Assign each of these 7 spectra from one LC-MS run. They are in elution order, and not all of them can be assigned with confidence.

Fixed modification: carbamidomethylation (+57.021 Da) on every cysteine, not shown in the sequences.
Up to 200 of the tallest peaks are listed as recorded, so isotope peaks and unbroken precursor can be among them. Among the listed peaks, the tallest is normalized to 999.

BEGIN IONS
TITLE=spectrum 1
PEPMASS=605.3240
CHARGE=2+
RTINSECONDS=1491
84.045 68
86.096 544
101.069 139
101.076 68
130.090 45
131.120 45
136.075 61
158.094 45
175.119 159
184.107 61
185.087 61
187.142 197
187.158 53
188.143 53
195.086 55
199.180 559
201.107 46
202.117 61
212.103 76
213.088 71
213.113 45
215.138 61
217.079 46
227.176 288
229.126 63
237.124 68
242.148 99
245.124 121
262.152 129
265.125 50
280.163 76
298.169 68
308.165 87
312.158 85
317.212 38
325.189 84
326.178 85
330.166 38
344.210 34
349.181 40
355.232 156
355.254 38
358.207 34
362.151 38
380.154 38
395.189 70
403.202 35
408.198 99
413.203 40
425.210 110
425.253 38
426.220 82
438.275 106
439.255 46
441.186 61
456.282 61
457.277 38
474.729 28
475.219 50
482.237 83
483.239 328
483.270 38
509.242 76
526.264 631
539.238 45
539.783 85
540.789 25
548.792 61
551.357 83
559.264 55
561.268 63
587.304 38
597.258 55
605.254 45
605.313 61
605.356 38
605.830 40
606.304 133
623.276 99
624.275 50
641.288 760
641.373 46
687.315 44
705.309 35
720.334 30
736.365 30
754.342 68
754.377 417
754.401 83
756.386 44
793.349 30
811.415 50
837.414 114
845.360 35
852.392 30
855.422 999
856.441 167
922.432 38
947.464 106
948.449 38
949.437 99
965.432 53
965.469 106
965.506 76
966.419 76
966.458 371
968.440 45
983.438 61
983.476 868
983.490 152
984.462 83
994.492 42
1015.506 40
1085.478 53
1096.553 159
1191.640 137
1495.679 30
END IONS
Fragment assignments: 175.119 [y1], 262.152 [y2], 425.210 [y3], 526.264 [y4], 641.288 [y5], 754.377 [y6], 855.422 [y7], 983.476 [y8], 1096.553 [y9], 548.792 [y9 2+], 227.176 [b2], 355.232 [b3], 456.282 [b4], 158.094 [y1-NH3], 245.124 [y2-NH3], 509.242 [y4-NH3], 623.276 [y5-H2O], 736.365 [y6-H2O], 837.414 [y7-H2O], 965.469 [y8-H2O], 966.458 [y8-NH3], 483.239 [y8-H2O 2+], 539.783 [y9-H2O 2+], 438.275 [b4-H2O], 439.255 [b4-NH3], 551.357 [b5-H2O], 199.180 [a2], 215.138 [int(TI)], 242.148 [int(LQ)], 312.158 [int(TID-H2O)], 330.166 [int(TID)], 84.045 [Q-NH3 immonium], 86.096 [L/I immonium], 136.075 [Y immonium], 624.275 [y5-H2O 13C]
Top hit: ILQTIDTYSR
Est. probability: 0.99
Next best: none close
Calculated monoisotopic mass: 1208.6401 Da; Error: -5.5 ppm; Share of listed intensity explained: 61%; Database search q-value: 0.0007; Residues the ladder does not order: none

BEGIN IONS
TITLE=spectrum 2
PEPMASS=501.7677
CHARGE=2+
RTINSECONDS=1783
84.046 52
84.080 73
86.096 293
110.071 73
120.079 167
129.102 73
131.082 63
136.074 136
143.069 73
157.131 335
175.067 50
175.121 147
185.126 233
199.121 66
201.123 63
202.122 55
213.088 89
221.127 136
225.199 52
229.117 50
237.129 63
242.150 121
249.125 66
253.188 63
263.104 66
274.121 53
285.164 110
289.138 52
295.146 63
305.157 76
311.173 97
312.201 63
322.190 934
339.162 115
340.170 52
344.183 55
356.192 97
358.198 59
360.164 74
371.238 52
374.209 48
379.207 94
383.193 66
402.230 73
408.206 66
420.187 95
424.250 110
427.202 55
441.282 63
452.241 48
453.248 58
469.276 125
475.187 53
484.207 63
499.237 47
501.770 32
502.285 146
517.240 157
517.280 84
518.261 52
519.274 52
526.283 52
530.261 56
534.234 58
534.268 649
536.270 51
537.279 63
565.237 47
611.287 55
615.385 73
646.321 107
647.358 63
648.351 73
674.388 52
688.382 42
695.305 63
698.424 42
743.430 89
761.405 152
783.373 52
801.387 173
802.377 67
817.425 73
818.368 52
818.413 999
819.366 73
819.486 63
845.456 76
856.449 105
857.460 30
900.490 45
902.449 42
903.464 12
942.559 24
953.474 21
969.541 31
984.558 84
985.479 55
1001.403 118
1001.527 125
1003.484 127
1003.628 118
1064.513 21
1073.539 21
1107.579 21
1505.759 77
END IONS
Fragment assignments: 175.121 [y1], 322.190 [y2], 534.268 [y4], 647.358 [y5], 761.405 [y6], 818.413 [y7], 185.126 [b2], 242.150 [b3], 356.192 [b4], 469.276 [b5], 305.157 [y2-NH3], 420.187 [y3-NH3], 517.240 [y4-NH3], 801.387 [y7-NH3], 339.162 [b4-NH3], 157.131 [a2], 441.282 [a5], 501.770 [parent 2+], 213.088 [int(PD)], 263.104 [int(DF)], 86.096 [L/I immonium], 120.079 [F immonium]
Top hit: AIGNLPDFR
Est. probability: 0.99
Next best: none close
Calculated monoisotopic mass: 1001.5294 Da; Error: -8.6 ppm; Share of listed intensity explained: 48%; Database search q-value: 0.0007; Residues the ladder does not order: A1-I2, P6-D7

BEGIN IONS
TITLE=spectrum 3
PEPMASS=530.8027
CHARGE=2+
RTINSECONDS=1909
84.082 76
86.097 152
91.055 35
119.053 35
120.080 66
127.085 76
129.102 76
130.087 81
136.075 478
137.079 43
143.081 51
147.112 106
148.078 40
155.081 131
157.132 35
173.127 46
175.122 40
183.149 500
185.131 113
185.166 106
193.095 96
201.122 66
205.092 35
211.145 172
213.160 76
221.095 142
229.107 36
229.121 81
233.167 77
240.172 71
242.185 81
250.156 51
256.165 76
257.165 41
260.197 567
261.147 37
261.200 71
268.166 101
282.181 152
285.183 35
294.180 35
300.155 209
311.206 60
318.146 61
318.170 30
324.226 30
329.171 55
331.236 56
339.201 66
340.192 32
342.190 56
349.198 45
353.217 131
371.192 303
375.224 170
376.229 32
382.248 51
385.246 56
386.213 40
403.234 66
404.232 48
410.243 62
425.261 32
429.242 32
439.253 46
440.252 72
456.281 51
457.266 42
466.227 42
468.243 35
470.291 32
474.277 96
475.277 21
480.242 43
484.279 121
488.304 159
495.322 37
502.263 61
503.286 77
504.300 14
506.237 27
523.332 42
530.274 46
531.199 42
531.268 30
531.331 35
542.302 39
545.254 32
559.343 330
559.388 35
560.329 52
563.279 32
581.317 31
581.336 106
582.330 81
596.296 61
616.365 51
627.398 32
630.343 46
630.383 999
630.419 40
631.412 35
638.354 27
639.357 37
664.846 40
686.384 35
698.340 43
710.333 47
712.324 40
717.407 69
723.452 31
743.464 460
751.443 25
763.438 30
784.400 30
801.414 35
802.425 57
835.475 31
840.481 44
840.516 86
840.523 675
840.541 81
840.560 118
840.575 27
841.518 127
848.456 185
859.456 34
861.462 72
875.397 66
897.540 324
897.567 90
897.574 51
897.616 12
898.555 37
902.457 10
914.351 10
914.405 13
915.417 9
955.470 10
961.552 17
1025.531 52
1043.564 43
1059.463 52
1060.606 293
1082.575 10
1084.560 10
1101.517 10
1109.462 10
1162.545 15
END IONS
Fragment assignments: 147.112 [y1], 260.197 [y2], 375.224 [y3], 488.304 [y4], 559.343 [y5], 630.383 [y6], 743.464 [y7], 840.516 [y8], 897.540 [y9], 221.095 [b2], 318.146 [b3], 502.263 [b5], 686.384 [b7], 801.414 [b8], 129.102 [y1-H2O], 130.087 [y1-NH3], 242.185 [y2-H2O], 470.291 [y4-H2O], 193.095 [a2], 1060.606 [parent], 256.165 [int(IAA)], 268.166 [int(GPI)], 282.181 [int(PIA)], 300.155 [int(AID)], 339.201 [int(GPIA)], 353.217 [int(PIAA)], 371.192 [int(AAID)], 84.082 [K-NH3 immonium], 86.097 [L/I immonium], 136.075 [Y immonium], 137.079 [Y immonium 13C], 261.200 [y2 13C], 376.229 [y3 13C]
Top hit: YGPIAAIDLK
Est. probability: 0.99
Next best: none close
Calculated monoisotopic mass: 1059.5964 Da; Error: -5.3 ppm; Share of listed intensity explained: 47%; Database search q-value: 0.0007; From protein: Serine/arginine-rich splicing factor 9 (SRSF9, A0A922S5T3); Protein positions: 29-38; Residues the ladder does not order: none

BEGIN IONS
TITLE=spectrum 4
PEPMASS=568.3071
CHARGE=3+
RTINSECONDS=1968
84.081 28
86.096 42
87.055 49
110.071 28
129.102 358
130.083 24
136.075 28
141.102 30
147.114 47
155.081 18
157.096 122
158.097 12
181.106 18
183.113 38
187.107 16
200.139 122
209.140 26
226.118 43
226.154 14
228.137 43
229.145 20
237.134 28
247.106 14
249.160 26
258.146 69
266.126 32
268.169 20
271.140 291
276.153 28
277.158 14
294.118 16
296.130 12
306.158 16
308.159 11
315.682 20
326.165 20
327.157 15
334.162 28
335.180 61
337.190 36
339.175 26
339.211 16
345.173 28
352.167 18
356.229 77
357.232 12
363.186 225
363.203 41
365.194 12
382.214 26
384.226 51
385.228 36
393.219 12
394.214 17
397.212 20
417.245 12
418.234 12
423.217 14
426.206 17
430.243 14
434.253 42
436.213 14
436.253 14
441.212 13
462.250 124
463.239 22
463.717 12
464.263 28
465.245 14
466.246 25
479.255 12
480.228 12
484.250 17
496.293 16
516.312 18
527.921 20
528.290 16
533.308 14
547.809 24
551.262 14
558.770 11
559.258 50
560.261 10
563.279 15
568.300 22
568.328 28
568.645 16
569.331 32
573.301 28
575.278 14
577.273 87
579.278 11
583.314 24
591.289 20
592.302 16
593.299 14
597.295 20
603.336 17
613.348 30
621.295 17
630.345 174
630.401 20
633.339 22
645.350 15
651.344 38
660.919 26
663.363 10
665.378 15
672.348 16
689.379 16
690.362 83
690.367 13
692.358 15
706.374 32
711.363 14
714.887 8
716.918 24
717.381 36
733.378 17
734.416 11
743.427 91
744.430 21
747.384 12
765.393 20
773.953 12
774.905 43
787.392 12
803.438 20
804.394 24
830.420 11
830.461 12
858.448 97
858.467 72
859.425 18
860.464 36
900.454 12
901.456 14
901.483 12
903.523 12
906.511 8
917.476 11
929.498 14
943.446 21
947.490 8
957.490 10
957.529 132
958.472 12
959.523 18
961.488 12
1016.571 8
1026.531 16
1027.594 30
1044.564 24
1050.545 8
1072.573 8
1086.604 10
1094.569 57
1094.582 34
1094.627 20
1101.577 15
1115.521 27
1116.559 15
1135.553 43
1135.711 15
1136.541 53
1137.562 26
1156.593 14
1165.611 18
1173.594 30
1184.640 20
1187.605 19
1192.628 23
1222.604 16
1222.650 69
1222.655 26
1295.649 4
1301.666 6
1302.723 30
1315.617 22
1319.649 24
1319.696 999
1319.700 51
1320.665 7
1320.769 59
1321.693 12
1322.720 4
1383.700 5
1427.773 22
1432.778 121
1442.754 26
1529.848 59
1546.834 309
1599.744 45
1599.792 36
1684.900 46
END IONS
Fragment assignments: 147.114 [y1], 276.153 [y2], 363.186 [y3], 462.250 [y4], 630.345 [y6], 315.682 [y6 2+], 743.427 [y7], 858.448 [y8], 957.529 [y9], 1094.582 [y10], 1165.611 [y11], 583.314 [y11 2+], 1222.650 [y12], 1319.696 [y13], 1432.778 [y14], 1546.834 [y15], 157.096 [b2], 271.140 [b3], 384.226 [b4], 1427.773 [b15], 258.146 [y2-H2O], 345.173 [y3-H2O], 1301.666 [y13-H2O], 651.344 [y13-H2O 2+], 765.393 [y15-NH3 2+], 592.302 [b7-NH3], 365.194 [b8-NH3 2+], 943.446 [b10-NH3], 528.290 [b11-H2O 2+], 1322.720 [b14-H2O], 129.102 [a2], 356.229 [a4], 155.081 [int(PG)], 187.107 [int(VS)], 209.140 [int(HV-CO)], 226.118 [int(PGA)], 237.134 [int(HV)], 266.126 [int(GAH)], 465.245 [int(HVDL)], 577.273 [int(PGAHVD)], 84.081 [K-NH3 immonium], 86.096 [L/I immonium], 87.055 [N immonium], 110.071 [H immonium], 357.232 [a4 13C], 744.430 [y7 13C]
Top hit: GVNLPGAHVDLPAVSEK
Est. probability: 0.99
Next best: none close
Calculated monoisotopic mass: 1701.9050 Da; Error: -3.2 ppm; Share of listed intensity explained: 55%; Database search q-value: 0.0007; Residues the ladder does not order: G1-V2, P12-A13

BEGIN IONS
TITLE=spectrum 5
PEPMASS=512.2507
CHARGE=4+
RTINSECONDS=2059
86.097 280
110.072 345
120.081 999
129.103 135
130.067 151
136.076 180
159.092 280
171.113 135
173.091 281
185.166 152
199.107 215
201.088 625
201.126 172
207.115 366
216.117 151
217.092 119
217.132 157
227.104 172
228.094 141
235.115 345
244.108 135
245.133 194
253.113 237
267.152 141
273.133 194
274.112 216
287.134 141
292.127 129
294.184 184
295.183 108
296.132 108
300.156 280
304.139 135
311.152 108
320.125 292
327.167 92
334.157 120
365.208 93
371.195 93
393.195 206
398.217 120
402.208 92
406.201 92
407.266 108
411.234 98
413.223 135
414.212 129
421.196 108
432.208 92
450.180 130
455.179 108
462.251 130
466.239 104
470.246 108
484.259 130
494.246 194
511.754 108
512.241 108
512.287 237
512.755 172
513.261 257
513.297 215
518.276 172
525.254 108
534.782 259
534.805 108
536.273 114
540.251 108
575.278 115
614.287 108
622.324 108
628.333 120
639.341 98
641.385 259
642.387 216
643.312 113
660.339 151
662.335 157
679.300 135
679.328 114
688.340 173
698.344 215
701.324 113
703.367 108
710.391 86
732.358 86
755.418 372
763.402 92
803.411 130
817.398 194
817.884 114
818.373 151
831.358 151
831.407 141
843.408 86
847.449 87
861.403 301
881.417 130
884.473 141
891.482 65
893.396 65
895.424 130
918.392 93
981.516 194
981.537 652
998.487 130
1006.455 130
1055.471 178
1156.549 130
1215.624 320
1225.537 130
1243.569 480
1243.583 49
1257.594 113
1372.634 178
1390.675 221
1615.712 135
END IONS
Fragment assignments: 413.223 [y3], 207.115 [y3 2+], 698.344 [y6], 861.403 [y7], 998.487 [y8], 1156.549 [y10], 1243.569 [y11], 201.088 [b2], 300.156 [b3], 803.411 [b7], 817.398 [b15 2+], 129.103 [y1-H2O], 130.067 [y2-NH3 2+], 843.408 [y7-H2O], 1225.537 [y11-H2O], 1372.634 [y12-H2O], 1615.712 [y14-H2O], 701.324 [b13-H2O 2+], 173.091 [a2], 86.097 [L/I immonium], 110.072 [H immonium], 120.081 [F immonium], 136.076 [Y immonium], 159.092 [W immonium]
Top hit: AEVLGWFSGTHYAVDHEK
Est. probability: 0.90
Next best: none close
Calculated monoisotopic mass: 2044.9643 Da; Error: +4.6 ppm; Share of listed intensity explained: 31%; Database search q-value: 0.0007; Residues the ladder does not order: A1-E2, L4-F7, G9-T10, A13-D15, H16-K18

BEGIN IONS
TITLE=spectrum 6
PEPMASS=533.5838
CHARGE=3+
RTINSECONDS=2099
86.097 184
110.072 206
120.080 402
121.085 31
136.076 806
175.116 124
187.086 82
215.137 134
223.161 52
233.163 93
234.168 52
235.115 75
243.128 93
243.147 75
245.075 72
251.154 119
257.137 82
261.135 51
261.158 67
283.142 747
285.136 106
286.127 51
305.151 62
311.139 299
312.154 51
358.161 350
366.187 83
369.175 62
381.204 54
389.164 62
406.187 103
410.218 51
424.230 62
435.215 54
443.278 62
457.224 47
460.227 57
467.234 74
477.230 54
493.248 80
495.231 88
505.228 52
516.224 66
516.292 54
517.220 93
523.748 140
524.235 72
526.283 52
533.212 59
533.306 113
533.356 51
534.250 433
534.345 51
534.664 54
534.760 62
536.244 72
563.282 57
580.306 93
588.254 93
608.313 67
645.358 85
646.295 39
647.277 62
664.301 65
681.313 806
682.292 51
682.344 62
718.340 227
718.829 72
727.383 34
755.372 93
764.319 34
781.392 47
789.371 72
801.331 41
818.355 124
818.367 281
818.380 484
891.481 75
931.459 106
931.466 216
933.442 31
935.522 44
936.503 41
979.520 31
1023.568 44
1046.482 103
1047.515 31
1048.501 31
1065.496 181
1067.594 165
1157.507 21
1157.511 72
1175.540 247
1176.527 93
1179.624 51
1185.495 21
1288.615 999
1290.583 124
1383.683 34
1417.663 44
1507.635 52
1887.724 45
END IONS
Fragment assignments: no assignments
Top hit: no confident match

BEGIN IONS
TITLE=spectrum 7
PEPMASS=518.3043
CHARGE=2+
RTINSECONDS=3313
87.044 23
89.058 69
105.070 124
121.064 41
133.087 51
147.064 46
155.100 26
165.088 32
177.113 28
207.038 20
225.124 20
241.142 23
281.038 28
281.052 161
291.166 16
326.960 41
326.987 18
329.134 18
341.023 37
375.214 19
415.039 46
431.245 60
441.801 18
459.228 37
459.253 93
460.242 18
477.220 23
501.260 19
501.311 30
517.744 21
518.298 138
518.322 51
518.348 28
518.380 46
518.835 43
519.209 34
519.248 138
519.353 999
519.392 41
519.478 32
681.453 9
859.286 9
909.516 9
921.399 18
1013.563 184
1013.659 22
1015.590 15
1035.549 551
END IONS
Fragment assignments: no assignments
Top hit: no confident match

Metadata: Sample from Schistosoma haematobium. First in-depth proteomic characterisation of Schistosoma haematobium extracts that interact with the host: adult excretory/secretory products, adult tegument, egg excretory/secretory products and soluble egg antigens. Adult ES, tegument and egg ES were fractionated by OFFGEL electrophoresis into 24 fractions per replicate, while soluble egg antigen samples were digested in solution; numbers of replicates differ between extracts. Experimental condition: run type: fraction series; strain: Egyptian strain; extract: OFFGEL fraction, trypsin digest; fraction: 9. Protein digestion was performed with trypsin. Mass spectrometer: TripleTOF 5600.